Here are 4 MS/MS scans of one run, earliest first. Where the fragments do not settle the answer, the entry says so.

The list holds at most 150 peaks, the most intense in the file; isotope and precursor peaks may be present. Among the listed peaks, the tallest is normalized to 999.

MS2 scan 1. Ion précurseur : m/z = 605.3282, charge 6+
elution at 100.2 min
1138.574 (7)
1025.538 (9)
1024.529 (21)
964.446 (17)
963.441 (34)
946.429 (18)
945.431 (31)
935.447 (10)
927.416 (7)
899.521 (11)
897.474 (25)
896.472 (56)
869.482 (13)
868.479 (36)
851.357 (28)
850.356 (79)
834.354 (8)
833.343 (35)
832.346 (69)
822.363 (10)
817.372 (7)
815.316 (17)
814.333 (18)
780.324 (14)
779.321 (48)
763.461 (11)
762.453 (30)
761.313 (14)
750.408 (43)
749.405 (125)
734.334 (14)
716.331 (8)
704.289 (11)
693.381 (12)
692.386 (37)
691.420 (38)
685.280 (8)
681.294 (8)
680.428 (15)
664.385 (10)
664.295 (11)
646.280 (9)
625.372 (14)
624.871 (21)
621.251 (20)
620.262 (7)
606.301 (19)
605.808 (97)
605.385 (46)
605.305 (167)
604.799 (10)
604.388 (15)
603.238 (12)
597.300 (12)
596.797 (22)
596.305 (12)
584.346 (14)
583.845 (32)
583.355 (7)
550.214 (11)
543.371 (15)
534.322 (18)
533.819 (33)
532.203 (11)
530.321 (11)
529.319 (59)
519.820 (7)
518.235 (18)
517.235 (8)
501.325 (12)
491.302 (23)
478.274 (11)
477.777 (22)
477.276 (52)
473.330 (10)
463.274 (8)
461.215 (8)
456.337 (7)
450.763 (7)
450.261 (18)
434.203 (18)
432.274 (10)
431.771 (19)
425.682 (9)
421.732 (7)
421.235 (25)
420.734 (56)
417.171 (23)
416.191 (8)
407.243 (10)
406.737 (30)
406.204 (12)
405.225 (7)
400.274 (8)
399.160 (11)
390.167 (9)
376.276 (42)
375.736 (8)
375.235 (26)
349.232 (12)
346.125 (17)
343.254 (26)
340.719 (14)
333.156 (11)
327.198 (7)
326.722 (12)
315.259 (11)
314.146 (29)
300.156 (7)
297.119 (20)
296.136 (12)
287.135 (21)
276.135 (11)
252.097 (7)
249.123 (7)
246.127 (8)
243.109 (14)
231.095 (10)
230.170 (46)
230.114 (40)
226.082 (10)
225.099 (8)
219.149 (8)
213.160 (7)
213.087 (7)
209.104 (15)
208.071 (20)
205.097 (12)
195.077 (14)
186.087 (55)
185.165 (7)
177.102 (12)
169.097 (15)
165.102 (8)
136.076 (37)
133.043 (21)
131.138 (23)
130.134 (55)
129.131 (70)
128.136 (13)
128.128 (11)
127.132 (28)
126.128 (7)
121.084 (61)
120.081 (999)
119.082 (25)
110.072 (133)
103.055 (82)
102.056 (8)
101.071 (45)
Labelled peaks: 376.276 = y1 +K(tmt), 491.302 = y2 +D, 691.420 = y4 +SL, 762.453 = y5 +A, 899.521 = y6 +H, 450.261 = y6++, 583.845 = y9++ +PAV, 343.254 = b1 +(tmt)-L, 456.337 = b2 +L, 543.371 = b3 +S, 680.428 = b4 +H, 340.719 = b4++, 420.734 = b5++ +C(cam), 477.276 = b6++ +L, 533.819 = b7++ +L, 583.355 = b8++ +V, 624.871 = b9-H2O++, 315.259 = a1, 169.097 = internal-PA, 185.165 = internal-LV-CO, 209.104 = internal-HA, 213.160 = internal-LV, 225.099 = internal-SH, 249.123 = internal-FT, 296.136 = internal-HAS, 405.225 = internal-PAVH, 102.056 = immonium E, 110.072 = immonium H, 120.081 = immonium F, 133.043 = immonium C(cam), 230.170 = intact tag, 126.128 = reporter ion, 127.132 = reporter ion, 128.128 = reporter ion, 128.136 = reporter ion, 129.131 = reporter ion, 130.134 = reporter ion, 131.138 = reporter ion, 121.084 = immonium F isotope, 421.235 = b5++ isotope, 421.732 = b5++ 2nd isotope, 450.763 = y6++ isotope, 477.777 = b6++ isotope, 478.274 = b6++ 2nd isotope, 534.322 = b7++ isotope, 584.346 = y9++ isotope, 625.372 = b9-H2O++ isotope, 763.461 = y5 isotope
First choice: (tmt)-LLSHC(cam)LLVTLAC(cam)HHPTEFTPAVHASLDK(tmt) with an M+1 precursor
How sure: fairly confident
Theoretical neutral mass: 3624.9315 Da | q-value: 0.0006

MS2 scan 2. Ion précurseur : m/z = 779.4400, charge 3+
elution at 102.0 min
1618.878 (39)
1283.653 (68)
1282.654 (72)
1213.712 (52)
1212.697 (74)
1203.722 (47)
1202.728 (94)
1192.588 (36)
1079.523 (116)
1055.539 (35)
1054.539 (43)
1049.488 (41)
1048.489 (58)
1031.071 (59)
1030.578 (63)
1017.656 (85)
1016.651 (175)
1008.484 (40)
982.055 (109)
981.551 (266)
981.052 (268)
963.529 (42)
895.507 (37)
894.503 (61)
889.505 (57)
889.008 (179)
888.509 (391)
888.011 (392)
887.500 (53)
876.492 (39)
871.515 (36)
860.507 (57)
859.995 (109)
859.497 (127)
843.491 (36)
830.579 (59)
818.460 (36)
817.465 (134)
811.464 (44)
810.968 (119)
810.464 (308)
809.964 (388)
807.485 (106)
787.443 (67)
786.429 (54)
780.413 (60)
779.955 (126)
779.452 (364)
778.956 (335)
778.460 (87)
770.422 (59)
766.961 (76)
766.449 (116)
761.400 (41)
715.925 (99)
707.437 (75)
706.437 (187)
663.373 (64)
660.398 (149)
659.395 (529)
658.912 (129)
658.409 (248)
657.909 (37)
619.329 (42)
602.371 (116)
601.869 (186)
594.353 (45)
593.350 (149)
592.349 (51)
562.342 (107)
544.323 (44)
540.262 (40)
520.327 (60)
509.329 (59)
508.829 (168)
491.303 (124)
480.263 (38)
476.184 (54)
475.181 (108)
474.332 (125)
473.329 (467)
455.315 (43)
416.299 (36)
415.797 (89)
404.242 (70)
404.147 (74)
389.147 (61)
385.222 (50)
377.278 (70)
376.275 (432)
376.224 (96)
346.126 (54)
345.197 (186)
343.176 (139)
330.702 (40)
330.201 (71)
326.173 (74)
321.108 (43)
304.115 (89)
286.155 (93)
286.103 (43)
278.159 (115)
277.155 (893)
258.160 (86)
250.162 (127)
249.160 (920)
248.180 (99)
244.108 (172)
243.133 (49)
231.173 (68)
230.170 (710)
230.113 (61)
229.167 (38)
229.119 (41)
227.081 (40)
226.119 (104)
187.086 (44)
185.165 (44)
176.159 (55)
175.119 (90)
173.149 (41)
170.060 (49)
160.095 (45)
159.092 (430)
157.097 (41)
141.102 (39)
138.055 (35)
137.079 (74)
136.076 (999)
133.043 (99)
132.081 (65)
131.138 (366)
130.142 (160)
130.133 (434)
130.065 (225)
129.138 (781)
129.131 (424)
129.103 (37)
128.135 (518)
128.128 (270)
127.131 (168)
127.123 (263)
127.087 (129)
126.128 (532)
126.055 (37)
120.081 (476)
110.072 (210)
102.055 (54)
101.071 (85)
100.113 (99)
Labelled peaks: 376.275 = y1 +K(tmt), 473.329 = y2 +P, 830.579 = y3 +K(tmt), 415.797 = y3++, 1016.651 = y5 +GE, 508.829 = y5++, 1202.728 = y6 +W, 601.869 = y6++, 658.409 = y7++ +L, 715.925 = y8++ +D, 766.449 = y9++ +T, 809.964 = y10++ +S, 859.497 = y11++ +V, 888.011 = y12++ +G, 981.052 = y13++ +W, 1030.578 = y14++ +V, 277.155 = b2 +YL, 376.224 = b3 +V, 619.329 = b5 +WG, 455.315 = y2-H2O, 593.350 = y6-NH3++, 249.160 = a2, 129.103 = internal-GV-CO, 157.097 = internal-GV, 229.119 = internal-DL, 244.108 = internal-WG, 258.160 = internal-VW-CO, 286.103 = internal-STD-H2O, 286.155 = internal-VW, 304.115 = internal-STD, 343.176 = internal-VWG, 102.055 = immonium E, 136.076 = immonium Y, 159.092 = immonium W, 230.170 = intact tag, 126.128 = reporter ion, 127.123 = reporter ion, 127.131 = reporter ion, 128.128 = reporter ion, 128.135 = reporter ion, 129.131 = reporter ion, 129.138 = reporter ion, 130.133 = reporter ion, 130.142 = reporter ion, 131.138 = reporter ion, 137.079 = immonium Y isotope, 160.095 = immonium W isotope, 231.173 = intact tag isotope, 250.162 = a2 isotope, 278.159 = b2 isotope, 377.278 = y1 isotope, 416.299 = y3++ isotope, 474.332 = y2 isotope, 509.329 = y5++ isotope, 602.371 = y6++ isotope, 658.912 = y7++ isotope, 810.464 = y10++ isotope, 810.968 = y10++ 2nd isotope, 811.464 = y10++ 3rd isotope, 859.995 = y11++ isotope, 888.509 = y12++ isotope, 889.008 = y12++ 2nd isotope, 889.505 = y12++ 3rd isotope, 981.551 = y13++ isotope, 982.055 = y13++ 2nd isotope, 1017.656 = y5 isotope, 1031.071 = y14++ isotope, 1203.722 = y6 isotope
First choice: YLVWGVSTDLWGEK(tmt)PK(tmt)
How sure: confident
Theoretical neutral mass: 2335.2982 Da | Mass error: -0.0 ppm | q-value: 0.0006

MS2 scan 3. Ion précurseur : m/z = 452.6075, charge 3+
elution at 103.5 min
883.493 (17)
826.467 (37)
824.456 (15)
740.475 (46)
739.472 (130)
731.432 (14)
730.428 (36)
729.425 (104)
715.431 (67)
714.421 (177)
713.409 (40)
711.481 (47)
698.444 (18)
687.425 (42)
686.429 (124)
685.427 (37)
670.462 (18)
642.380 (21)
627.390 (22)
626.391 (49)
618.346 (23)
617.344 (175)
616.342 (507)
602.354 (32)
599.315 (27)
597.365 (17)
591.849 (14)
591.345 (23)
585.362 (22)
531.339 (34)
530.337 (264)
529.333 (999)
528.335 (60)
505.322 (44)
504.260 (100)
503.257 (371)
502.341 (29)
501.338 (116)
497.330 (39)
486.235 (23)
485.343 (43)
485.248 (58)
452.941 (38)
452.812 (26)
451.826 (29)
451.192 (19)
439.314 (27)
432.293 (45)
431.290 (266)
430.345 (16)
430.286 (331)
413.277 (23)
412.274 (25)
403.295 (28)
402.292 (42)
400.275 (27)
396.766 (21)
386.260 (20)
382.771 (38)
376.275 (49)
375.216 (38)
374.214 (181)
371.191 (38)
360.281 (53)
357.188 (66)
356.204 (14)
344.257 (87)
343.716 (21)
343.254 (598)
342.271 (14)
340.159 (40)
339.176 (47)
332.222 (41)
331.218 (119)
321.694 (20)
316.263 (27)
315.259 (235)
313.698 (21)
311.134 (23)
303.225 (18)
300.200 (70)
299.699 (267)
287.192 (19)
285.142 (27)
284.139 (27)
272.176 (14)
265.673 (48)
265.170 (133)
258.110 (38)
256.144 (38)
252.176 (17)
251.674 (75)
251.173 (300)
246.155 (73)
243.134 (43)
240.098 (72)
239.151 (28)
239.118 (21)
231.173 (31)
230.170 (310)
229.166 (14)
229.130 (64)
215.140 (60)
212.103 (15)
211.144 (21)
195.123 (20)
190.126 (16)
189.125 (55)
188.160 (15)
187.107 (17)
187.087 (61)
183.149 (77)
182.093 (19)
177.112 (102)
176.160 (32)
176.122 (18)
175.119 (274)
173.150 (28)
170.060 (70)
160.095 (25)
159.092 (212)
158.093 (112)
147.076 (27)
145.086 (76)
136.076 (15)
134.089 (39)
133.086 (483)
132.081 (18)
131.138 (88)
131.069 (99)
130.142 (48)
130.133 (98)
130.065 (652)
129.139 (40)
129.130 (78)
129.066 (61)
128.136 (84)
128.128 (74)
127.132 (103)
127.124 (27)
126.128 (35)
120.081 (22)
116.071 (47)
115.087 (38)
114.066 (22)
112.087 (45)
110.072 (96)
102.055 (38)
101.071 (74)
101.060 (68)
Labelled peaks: 175.119 = y1 +R, 246.155 = y2 +A, 374.214 = y3 +Q, 503.257 = y4 +E, 616.342 = y5 +L, 729.425 = y6 +L, 343.254 = b1 +(tmt)-L, 529.333 = b2 +W, 626.391 = b3 +P, 739.472 = b4 +L, 158.093 = y1-NH3, 229.130 = y2-NH3, 356.204 = y3-H2O, 357.188 = y3-NH3, 485.248 = y4-H2O, 486.235 = y4-NH3, 599.315 = y5-NH3, 315.259 = a1, 501.338 = a2, 183.149 = internal-PL-CO, 211.144 = internal-PL, 215.140 = internal-LE-CO, 240.098 = internal-EQ-H2O, 243.134 = internal-LE, 256.144 = internal-WP-CO, 258.110 = internal-EQ, 284.139 = internal-WP, 371.191 = internal-LEQ, 101.071 = immonium Q, 102.055 = immonium E, 112.087 = immonium R-NH3, 159.092 = immonium W, 230.170 = intact tag, 126.128 = reporter ion, 127.124 = reporter ion, 127.132 = reporter ion, 128.128 = reporter ion, 128.136 = reporter ion, 129.130 = reporter ion, 129.139 = reporter ion, 130.133 = reporter ion, 130.142 = reporter ion, 131.138 = reporter ion, 160.095 = immonium W isotope, 176.122 = y1 isotope, 231.173 = intact tag isotope, 316.263 = a1 isotope, 344.257 = b1 isotope, 375.216 = y3 isotope, 502.341 = a2 isotope, 504.260 = y4 isotope, 530.337 = b2 isotope, 531.339 = b2 2nd isotope, 617.344 = y5 isotope, 618.346 = y5 2nd isotope, 627.390 = b3 isotope, 730.428 = y6 isotope, 731.432 = y6 2nd isotope, 740.475 = b4 isotope
First choice: (tmt)-LWPLLEQAR with an M+1 precursor
How sure: confident
Theoretical neutral mass: 1353.7972 Da | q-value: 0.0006

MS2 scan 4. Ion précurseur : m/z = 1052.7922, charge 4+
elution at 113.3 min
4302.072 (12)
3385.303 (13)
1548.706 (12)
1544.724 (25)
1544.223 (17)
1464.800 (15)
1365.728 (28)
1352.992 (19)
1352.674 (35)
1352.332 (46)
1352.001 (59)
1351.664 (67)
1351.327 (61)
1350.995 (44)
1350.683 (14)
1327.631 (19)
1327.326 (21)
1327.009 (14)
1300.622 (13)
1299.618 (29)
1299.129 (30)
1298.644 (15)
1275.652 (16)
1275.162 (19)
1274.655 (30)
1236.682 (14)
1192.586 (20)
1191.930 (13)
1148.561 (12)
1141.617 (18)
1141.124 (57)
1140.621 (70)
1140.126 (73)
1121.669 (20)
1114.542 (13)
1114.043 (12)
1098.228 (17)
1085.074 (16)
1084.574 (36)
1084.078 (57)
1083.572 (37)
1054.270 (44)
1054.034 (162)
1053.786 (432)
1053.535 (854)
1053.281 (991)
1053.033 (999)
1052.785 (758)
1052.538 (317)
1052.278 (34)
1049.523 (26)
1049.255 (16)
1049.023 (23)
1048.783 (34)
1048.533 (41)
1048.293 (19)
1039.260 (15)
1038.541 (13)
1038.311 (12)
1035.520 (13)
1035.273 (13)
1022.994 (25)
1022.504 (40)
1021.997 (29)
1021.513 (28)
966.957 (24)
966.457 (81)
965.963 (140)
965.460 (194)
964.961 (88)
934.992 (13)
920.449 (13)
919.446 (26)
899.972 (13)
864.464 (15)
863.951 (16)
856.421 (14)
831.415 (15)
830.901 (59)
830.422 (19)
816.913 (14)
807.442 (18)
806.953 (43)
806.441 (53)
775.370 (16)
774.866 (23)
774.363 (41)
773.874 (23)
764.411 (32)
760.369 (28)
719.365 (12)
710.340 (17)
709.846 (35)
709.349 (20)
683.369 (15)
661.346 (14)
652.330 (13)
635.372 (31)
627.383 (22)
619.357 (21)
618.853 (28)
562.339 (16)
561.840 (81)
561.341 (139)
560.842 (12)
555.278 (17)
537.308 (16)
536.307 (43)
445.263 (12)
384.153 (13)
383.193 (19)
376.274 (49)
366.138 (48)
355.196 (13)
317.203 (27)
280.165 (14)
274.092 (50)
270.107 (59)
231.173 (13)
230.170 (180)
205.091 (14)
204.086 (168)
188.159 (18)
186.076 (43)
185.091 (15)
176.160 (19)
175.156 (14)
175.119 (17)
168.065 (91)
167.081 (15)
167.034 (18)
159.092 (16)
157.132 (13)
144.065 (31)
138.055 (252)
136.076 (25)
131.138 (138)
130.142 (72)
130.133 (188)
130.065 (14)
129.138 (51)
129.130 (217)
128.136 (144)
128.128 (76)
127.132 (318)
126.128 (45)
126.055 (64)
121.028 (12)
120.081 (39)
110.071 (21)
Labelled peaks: 376.274 = y1 +K(tmt), 536.307 = y2 +C(cam), 635.372 = y3 +V, 764.411 = y4 +E, 1121.669 = y5 +K(tmt), 561.341 = y5++, 1236.682 = y6 +D, 618.853 = y6++, 1365.728 = y7 +E, 683.369 = y7++, 1464.800 = y8 +V, 806.441 = y9++ +F, 863.951 = y10++ +D, 934.992 = y12++ +AA, 661.346 = y13+++ +L, 1083.572 = y15++ +PS, 1140.126 = y16++ +L, 1274.655 = y19++ +PGD, 317.203 = b1 +(tmt)-S, 719.365 = b4 +Q(deam)C(cam)L, 919.446 = b6 +AE, 652.330 = b9++ +VER, 709.846 = b10++ +D, 774.363 = b11++ +E, 830.901 = b12++ +L, 965.460 = b15++ +PGD, 1021.997 = b16++ +L, 1114.043 = b18++ +PS, 1299.129 = b22++, 1544.223 = b26++, 1191.930 = b28+++ +K(tmt)E, 1048.293 = precursor-H2O++++, 1048.533 = precursor-NH3++++, 1052.785 = precursor++++, 270.107 = internal-PGD, 383.193 = internal-LPGD, 555.278 = internal-PSLAAD, 120.081 = immonium F, 230.170 = intact tag, 126.128 = reporter ion, 127.132 = reporter ion, 128.128 = reporter ion, 128.136 = reporter ion, 129.130 = reporter ion, 129.138 = reporter ion, 130.133 = reporter ion, 130.142 = reporter ion, 131.138 = reporter ion, 231.173 = intact tag isotope, 537.308 = y2 isotope, 561.840 = y5++ isotope, 562.339 = y5++ 2nd isotope, 619.357 = y6++ isotope, 774.866 = b11++ isotope, 775.370 = b11++ 2nd isotope, 920.449 = b6 isotope, 965.963 = b15++ isotope, 966.457 = b15++ 2nd isotope, 966.957 = b15++ 3rd isotope, 1022.504 = b16++ isotope, 1048.783 = precursor-NH3++++ isotope, 1053.033 = precursor++++ isotope, 1053.281 = precursor++++ 2nd isotope, 1053.535 = precursor++++ 3rd isotope, 1084.078 = y15++ isotope, 1084.574 = y15++ 2nd isotope, 1085.074 = y15++ 3rd isotope, 1114.542 = b18++ isotope, 1140.621 = y16++ isotope, 1141.124 = y16++ 2nd isotope, 1141.617 = y16++ 3rd isotope, 1275.162 = y19++ isotope, 1544.724 = b26++ isotope
First choice: (tmt)-SQ(deam)C(cam)LAEVERDELPGDLPSLAADFVEDK(tmt)EVC(cam)K(tmt)
How sure: leaning

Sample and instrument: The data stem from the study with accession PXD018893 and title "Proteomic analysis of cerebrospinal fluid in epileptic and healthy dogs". The sample analysed here came from Canis lupus familiaris. Digestion of the proteins employed trypsin. Instrument of acquisition: Q Exactive Plus.